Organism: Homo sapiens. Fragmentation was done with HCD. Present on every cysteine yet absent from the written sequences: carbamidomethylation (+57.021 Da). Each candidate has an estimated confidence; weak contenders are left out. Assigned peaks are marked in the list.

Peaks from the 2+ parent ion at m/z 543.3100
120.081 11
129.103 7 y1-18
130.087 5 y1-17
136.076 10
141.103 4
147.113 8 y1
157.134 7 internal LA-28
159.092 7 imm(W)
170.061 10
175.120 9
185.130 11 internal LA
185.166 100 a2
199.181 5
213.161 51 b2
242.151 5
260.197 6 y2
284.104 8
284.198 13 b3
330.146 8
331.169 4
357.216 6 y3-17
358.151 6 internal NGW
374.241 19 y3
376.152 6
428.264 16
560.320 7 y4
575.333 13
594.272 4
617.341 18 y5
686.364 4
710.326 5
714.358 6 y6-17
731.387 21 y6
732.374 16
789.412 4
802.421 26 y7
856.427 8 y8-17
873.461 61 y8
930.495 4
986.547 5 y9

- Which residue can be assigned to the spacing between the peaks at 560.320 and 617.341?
  The difference is 57.021, which corresponds to glycine (G), residue mass 57.021.

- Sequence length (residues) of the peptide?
  It contains 10 residues.

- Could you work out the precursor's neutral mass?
  The calculation (m/z − 1.00728) × 2 returns 1084.605 Da.

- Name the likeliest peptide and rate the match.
  VLAANGWNLK, confident, 99%

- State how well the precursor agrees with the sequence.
  Expected m/z 543.3087; deviation +2.3 ppm.